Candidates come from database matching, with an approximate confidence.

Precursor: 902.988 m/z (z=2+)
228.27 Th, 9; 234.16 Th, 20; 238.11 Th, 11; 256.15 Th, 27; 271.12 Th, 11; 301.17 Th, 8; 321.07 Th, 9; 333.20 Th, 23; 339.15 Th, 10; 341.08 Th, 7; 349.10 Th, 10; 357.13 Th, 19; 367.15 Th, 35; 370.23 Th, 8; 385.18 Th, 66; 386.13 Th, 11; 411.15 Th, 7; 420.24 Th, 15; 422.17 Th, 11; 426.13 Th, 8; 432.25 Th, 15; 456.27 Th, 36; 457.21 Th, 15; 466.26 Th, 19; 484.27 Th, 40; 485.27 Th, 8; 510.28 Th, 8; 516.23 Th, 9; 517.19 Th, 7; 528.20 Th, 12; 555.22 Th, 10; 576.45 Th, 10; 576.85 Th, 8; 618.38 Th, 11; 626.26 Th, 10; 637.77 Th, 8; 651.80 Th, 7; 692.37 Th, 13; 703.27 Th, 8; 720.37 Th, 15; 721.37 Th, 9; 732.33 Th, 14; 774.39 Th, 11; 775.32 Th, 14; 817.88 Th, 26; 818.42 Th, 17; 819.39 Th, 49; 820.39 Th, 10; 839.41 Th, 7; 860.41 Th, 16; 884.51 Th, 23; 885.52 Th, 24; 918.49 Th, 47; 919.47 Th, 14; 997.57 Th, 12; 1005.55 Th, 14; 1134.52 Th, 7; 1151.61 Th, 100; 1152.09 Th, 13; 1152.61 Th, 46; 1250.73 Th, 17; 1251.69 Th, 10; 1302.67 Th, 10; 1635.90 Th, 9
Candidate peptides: {"AVPGTEVPGHKNWVVSK": 0.99}
Mods: none; Intensity explained: 28%; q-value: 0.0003; Order not shown by the fragments: A1-V2, P3-T5, P8-G9, S16-K17
Fragment matches:
1151.61: y10
817.88: y15++
333.20: y3
234.16: y2
1250.73: y11
860.41: y7
432.25: y4
732.33: y6
997.57: y8
618.38: y5
555.22: b6
1251.69: y11 13C
576.45: y10++
626.26: a7 or y11++
426.13: b5
1134.52: y10-NH3

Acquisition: Sample origin: Homo sapiens. Sample details: strain: HEK293A; material: cells; genotype: co-transfected NTD-RRP1B and CTD-PP1g split TurboID; treatment: biotin labeling; time: 4 h biotin labeling; extract: streptavidin affinity purification, on-bead digestion. Proteolytic enzyme: trypsin. The measurements used LTQ Orbitrap as the mass spectrometer and HCD for fragmentation. Fragments were measured at unit resolution, so match them within 0.5 m/z.